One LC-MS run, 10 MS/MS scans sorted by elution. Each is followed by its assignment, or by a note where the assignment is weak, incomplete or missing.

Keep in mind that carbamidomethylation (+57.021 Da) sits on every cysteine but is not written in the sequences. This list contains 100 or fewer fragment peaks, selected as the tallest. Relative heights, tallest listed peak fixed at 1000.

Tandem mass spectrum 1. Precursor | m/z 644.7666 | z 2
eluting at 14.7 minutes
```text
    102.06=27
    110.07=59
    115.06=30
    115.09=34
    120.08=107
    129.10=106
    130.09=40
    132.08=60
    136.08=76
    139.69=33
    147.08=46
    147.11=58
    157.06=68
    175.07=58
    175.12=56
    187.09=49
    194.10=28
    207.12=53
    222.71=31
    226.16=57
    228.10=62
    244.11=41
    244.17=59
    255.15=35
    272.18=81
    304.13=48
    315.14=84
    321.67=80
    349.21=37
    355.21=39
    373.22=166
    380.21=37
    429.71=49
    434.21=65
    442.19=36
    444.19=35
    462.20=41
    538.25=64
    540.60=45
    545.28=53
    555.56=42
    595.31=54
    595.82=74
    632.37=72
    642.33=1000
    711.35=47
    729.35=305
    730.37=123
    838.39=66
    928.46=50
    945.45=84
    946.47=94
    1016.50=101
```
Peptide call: SSAS(+79.97)FSPGDTPR (85%) / SSASFS(+79.97)PGDTPR (15%)
Too few site-determining ions to place the modification firmly.
Theoretical neutral mass: 1287.5133 Da
Precursor mass error: +4.2 ppm
Residues whose order the peaks leave open: A3-F5, G8-D9
Ions assigned (top candidate): {"120.08": "Imm-F", "147.08": "a2+", "157.06": "b2-H2O+", "175.07": "b2+", "175.12": "y1+", "228.10": "b3-H2O+", "255.15": "y2-NH3+", "272.18": "y2+", "315.14": "b4-H3PO4+", "321.67": "y6++", "355.21": "y3-H2O+", "373.22": "y3+", "429.71": "y8-H2O++", "462.20": "b5-H3PO4+", "545.28": "y5+", "642.33": "y6+", "711.35": "y7-H2O+", "729.35": "y7+", "945.45": "y9-H3PO4+", "1016.50": "y10-H3PO4+"}

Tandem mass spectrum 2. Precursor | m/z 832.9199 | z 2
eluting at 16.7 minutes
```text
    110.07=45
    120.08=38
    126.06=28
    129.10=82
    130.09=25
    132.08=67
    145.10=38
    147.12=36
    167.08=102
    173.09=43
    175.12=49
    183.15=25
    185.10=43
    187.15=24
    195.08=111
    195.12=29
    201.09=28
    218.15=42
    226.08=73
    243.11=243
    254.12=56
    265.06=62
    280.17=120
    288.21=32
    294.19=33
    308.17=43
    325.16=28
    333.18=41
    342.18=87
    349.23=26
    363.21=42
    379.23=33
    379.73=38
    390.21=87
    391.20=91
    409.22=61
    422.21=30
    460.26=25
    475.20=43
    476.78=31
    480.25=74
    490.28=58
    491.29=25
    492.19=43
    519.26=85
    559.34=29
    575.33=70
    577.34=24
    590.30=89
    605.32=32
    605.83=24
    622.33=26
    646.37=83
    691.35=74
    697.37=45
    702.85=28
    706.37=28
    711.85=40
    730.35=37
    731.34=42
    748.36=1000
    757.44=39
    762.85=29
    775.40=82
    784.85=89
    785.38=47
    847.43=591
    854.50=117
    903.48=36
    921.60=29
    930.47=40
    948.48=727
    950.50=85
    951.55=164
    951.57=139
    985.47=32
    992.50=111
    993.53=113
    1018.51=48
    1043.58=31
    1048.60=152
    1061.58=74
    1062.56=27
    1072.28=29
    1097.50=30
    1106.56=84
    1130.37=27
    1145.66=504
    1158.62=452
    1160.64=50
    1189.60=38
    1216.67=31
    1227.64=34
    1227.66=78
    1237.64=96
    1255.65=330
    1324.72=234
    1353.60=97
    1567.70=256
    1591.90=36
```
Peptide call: S(+79.97)PSPAPPPPPPPPPPR (70%) / SPS(+79.97)PAPPPPPPPPPPR (15%)
Too few site-determining ions to place the modification firmly.
Ions assigned (top candidate): {"167.08": "b2-H3PO4+", "175.12": "y1+", "254.12": "b3-H3PO4+", "265.06": "b2+", "422.21": "b5-H3PO4+", "519.26": "b6-H3PO4+", "757.44": "y7+", "854.50": "y8+", "951.55": "y9+", "1048.60": "y10+", "1145.66": "y11+", "1216.67": "y12+"}

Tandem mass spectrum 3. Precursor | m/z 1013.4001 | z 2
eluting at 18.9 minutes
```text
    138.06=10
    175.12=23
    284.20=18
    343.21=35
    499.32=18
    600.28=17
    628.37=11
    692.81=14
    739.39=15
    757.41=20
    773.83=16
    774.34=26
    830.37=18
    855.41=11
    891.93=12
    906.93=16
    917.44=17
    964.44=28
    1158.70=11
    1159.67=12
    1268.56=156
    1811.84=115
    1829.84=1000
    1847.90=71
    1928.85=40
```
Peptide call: GLLY(+79.97)DSS(+79.97)EEDEERPAR (45%) / GLLYDS(+79.97)S(+79.97)EEDEERPAR (30%) / GLLY(+79.97)DS(+79.97)SEEDEERPAR (10%)
Too few site-determining ions to place the modification firmly.
Ions assigned (top candidate): {"284.20": "b3+", "343.21": "y3+", "600.28": "y10-H3PO4++", "739.39": "y6-H2O+", "757.41": "y6+", "855.41": "y7-NH3+"}

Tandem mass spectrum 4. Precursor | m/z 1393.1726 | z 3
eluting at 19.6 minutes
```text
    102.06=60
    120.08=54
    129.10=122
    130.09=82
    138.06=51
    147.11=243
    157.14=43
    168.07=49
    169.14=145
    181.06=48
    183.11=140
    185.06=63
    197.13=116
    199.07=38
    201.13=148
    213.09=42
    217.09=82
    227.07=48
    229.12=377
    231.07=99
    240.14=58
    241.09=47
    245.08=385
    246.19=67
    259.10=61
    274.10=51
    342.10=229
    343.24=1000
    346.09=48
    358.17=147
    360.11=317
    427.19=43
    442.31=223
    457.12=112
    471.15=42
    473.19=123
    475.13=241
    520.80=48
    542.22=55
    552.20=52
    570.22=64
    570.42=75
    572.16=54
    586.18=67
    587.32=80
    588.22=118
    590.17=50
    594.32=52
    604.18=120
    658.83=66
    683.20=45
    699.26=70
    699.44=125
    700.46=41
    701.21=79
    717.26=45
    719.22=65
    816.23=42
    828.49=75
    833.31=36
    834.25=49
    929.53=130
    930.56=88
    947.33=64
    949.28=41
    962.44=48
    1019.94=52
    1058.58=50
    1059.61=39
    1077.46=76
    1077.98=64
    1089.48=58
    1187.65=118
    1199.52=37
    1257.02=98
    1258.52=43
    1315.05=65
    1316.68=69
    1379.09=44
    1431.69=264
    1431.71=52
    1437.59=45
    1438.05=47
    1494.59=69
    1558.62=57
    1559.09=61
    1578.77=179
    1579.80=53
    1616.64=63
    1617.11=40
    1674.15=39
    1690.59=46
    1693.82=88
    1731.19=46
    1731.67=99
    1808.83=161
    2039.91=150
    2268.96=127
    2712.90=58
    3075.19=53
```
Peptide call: LDEDDEDDDEDDEDDEDDDDDDFDEEETEEKVPVK (99%)
Theoretical neutral mass: 4176.4742 Da
Precursor mass error: +5.2 ppm
Residues whose order the peaks leave open: L1-D2, E10-D14, E30-K31
Ions assigned: {"102.06": "Imm-E", "120.08": "Imm-F", "129.10": "y1-H2O+", "130.09": "y1-NH3+", "147.11": "y1+", "201.13": "a2+", "229.12": "b2+", "246.19": "y2+", "342.10": "int. DED-H2O", "343.24": "y3+", "346.09": "int. DDD", "358.17": "b3+", "360.11": "int. DED", "442.31": "y4+", "473.19": "b4+", "475.13": "int. DEDD", "570.22": "b5-H2O+", "588.22": "b5+", "594.32": "y10++", "658.83": "y11++", "699.26": "b6-H2O+", "699.44": "y6+", "717.26": "b6+", "828.49": "y7+", "929.53": "y8+", "947.33": "b8+", "962.44": "y16++", "1019.94": "y17++", "1058.58": "y9+", "1077.46": "y18++", "1187.65": "y10+", "1199.52": "y20++", "1257.02": "y21++", "1316.68": "y11+", "1431.69": "y12+", "1558.62": "y26++", "1578.77": "y13+", "1693.82": "y14+", "1808.83": "y15+", "2268.96": "y19+"}

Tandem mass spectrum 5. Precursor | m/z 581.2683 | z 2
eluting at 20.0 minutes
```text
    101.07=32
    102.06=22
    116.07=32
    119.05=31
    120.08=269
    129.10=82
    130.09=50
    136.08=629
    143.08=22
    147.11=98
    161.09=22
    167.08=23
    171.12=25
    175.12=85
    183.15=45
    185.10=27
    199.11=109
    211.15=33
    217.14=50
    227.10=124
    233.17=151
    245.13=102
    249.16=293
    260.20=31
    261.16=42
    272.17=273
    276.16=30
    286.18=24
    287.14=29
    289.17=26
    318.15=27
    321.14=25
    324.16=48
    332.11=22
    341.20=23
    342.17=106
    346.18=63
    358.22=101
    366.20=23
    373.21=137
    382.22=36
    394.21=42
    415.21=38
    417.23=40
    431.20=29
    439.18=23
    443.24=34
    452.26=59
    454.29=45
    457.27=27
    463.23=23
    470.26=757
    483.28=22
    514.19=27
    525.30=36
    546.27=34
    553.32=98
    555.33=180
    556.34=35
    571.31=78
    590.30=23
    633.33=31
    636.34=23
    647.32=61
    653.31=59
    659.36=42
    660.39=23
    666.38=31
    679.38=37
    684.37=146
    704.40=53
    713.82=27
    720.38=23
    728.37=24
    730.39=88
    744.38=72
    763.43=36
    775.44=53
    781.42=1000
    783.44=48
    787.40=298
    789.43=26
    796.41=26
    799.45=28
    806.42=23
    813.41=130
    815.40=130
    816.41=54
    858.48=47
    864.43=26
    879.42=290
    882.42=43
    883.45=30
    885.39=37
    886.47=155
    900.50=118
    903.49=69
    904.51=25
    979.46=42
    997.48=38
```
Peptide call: YLS(+79.97)FTPPEK (99%)
Theoretical neutral mass: 1160.5155 Da
Precursor mass error: +5.6 ppm
Residues whose order the peaks leave open: Y1-L2, S3-F4
Ions assigned: {"102.06": "Imm-E", "120.08": "Imm-F", "129.10": "y1-H2O+", "130.09": "y1-NH3+", "136.08": "Imm-Y", "147.11": "y1+", "249.16": "a2+", "276.16": "y2+", "346.18": "b3-H3PO4+", "373.21": "y3+", "394.21": "y7-H3PO4++", "452.26": "y4-H2O+", "470.26": "y4+", "571.31": "y5+", "787.40": "y7-H3PO4+", "885.39": "y7+", "900.50": "y8-H3PO4+"}

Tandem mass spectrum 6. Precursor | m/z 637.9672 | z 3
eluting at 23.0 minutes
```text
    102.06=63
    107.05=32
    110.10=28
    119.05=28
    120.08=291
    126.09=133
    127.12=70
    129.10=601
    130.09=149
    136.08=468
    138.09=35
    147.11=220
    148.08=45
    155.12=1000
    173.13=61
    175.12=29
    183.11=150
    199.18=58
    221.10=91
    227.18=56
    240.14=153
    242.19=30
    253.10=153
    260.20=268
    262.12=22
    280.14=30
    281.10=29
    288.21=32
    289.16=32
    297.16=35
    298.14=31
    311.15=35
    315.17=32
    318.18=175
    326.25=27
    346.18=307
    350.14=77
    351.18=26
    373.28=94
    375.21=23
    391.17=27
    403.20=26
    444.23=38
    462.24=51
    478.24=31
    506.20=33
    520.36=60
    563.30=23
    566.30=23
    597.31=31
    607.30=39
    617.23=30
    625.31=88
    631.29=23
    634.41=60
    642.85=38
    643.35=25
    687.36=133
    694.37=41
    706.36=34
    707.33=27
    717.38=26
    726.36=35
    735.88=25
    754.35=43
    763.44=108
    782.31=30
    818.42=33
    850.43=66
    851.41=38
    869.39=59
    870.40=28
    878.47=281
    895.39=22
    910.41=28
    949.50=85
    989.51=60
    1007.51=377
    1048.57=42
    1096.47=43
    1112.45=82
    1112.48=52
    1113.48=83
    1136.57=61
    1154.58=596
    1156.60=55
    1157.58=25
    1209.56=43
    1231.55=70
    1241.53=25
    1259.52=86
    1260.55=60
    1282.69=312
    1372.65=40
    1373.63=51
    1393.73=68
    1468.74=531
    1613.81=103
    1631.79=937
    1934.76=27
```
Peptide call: S(+79.97)IYGEKFEDENFILK (99%)
Theoretical neutral mass: 1910.8703 Da
Precursor mass error: +4.9 ppm
Residues whose order the peaks leave open: S1-I2, G4-K6, E10-F12
Ions assigned: {"102.06": "Imm-E", "120.08": "Imm-F", "129.10": "y1-H2O+", "130.09": "y1-NH3+", "136.08": "Imm-Y", "147.11": "y1+", "183.11": "b2-H3PO4+", "253.10": "a2+", "260.20": "y2+", "315.17": "int. GEK", "346.18": "b3-H3PO4+", "373.28": "y3+", "375.21": "int. NFI", "403.20": "b4-H3PO4+", "726.36": "y12-NH3++", "763.44": "y6+", "878.47": "y7+", "989.51": "y8-H2O+", "1007.51": "y8+", "1136.57": "y9-H2O+", "1154.58": "y9+", "1468.74": "y12+", "1631.79": "y13+"}

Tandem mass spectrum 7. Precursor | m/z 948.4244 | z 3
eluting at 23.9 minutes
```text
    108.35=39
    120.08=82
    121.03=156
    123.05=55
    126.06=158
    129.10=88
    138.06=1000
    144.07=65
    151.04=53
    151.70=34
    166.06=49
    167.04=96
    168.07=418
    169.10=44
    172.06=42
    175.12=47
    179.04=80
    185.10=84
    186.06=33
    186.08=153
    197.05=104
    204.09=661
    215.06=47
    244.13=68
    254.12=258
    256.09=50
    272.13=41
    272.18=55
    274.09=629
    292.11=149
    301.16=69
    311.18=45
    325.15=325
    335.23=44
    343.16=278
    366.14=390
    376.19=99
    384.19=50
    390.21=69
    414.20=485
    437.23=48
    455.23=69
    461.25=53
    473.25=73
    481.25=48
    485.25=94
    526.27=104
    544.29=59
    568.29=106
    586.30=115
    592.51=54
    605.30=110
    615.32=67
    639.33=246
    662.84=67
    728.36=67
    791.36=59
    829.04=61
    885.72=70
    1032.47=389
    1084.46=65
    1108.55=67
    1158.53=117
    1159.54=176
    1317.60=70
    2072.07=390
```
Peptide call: (+42.01)-AASAAATAAASAATAASAASGS(+79.97)PGSGEGSAGGEK (30%) / (+42.01)-AASAAATAAAS(+79.97)AATAASAASGSPGSGEGSAGGEK (15%) / (+42.01)-AASAAATAAASAATAASAAS(+79.97)GSPGSGEGSAGGEK (5%)
Too few site-determining ions to place the modification firmly.
Ions assigned (top candidate): {"129.10": "y1-H2O+", "185.10": "b2+", "244.13": "a3+", "254.12": "b3-H2O+", "272.13": "b3+", "325.15": "b4-H2O+", "343.16": "b4+", "390.21": "y4+", "414.20": "b5+", "461.25": "y5+", "485.25": "b6+", "639.33": "b8-H2O+", "728.36": "b9+", "791.36": "y9+", "1032.47": "y12+", "1158.53": "y14-H3PO4+"}

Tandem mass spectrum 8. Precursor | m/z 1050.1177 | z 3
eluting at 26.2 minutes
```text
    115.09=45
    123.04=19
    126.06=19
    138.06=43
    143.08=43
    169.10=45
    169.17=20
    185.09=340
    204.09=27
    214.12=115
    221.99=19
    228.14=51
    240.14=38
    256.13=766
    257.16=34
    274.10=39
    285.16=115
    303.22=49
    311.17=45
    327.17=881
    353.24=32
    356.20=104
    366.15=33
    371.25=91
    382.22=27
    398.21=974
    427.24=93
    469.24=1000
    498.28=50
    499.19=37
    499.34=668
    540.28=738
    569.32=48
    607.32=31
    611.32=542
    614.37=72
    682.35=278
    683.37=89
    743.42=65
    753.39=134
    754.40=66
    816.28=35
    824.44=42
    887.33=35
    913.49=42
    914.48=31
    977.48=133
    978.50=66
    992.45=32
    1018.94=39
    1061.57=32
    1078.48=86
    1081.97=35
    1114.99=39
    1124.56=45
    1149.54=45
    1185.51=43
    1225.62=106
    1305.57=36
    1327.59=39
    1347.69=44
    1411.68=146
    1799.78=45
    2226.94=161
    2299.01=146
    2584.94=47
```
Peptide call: (+42.01)-AAAAAAAAAAAAGDS(+79.97)DSWDADTFSM(+15.99)EDPVRK (60%) / (+42.01)-AAAAAAAAAAAAGDSDS(+79.97)WDADTFSM(+15.99)EDPVRK (30%) / (+42.01)-AAAAAAAAAAAAGDSDSWDADT(+79.97)FSM(+15.99)EDPVRK (10%)
Too few site-determining ions to place the modification firmly.
Ions assigned (top candidate): {"115.09": "int. AA-CO", "143.08": "int. AA", "185.09": "b2+", "214.12": "int. AAA", "256.13": "b3+", "285.16": "int. AAAA", "303.22": "y2+", "327.17": "b4+", "398.21": "b5+", "469.24": "b6+", "499.34": "y4+", "540.28": "b7+", "611.32": "b8+", "682.35": "b9+", "977.48": "y8+", "1124.56": "y9+", "2226.94": "y20-H3PO4+"}

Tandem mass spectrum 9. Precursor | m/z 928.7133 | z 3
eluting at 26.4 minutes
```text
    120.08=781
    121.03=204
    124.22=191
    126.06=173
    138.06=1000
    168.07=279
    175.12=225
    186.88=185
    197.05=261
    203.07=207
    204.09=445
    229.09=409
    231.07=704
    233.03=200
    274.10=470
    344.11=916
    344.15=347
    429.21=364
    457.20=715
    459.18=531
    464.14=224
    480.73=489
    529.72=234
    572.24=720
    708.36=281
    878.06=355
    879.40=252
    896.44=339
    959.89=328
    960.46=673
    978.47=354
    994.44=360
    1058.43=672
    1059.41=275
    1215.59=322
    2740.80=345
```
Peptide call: (+42.01)-ADDLDFETGDAGASATFPM(+15.99)QCS(+79.97)ALR (60%)
Ions assigned: {"120.08": "Imm-F", "229.09": "b2+", "344.11": "b3+", "457.20": "b4+", "480.73": "y8-H3PO4++", "959.89": "y18-H2O++", "1058.43": "y8+"}

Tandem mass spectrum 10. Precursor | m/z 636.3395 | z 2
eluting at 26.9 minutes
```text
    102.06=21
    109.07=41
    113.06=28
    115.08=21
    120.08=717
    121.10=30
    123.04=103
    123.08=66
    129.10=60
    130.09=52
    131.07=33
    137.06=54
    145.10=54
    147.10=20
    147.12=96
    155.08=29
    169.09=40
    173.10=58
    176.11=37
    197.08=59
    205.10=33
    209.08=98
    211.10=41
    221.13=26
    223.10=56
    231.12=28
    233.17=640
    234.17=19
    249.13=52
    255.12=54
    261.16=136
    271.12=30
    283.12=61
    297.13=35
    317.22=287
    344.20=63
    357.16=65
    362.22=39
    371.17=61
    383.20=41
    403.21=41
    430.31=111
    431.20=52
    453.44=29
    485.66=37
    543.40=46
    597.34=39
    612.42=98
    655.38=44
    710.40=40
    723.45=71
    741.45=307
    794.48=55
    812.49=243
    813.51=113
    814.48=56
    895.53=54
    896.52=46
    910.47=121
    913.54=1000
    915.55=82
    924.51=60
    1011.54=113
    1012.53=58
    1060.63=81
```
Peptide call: LFTAES(+79.97)LIGLK (99%)
Theoretical neutral mass: 1270.6574 Da
Precursor mass error: +5.5 ppm
Residues whose order the peaks leave open: L1-F2, A4-E5, S6-I8, G9-K11
Ions assigned: {"102.06": "Imm-E", "120.08": "Imm-F", "130.09": "y1-NH3+", "233.17": "a2+", "261.16": "b2+", "317.22": "y3+", "344.20": "b3-H2O+", "710.40": "y6+", "741.45": "y7-H3PO4+", "812.49": "y8-H3PO4+", "910.47": "y8+", "913.54": "y9-H3PO4+"}

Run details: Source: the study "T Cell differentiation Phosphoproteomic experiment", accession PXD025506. This one is from Mus musculus. The study asks how T cell receptor, TGF-beta receptor and IL-6 receptor signals combine to shape early kinase signalling during regulatory T cell versus Th17 induction. D10.G4.1 mouse CD4+ T cells were left unactivated or stimulated for 10 min with combinations of CD3/CD28 beads, TGF-beta1 and IL-6 (four biological replicates), and phosphopeptides were quantified label-free. Sample details: strain: D10.G4.1 T cell line; material: CD4+ T cells; time: 10 min; medium: RPMI 1640 with 10% fetal bovine serum and IL-2; extract: Fe-NTA phosphopeptide enrichment of tryptic digest. Proteins were proteolysed with trypsin. Mass spectrometer used: Q Exactive HF.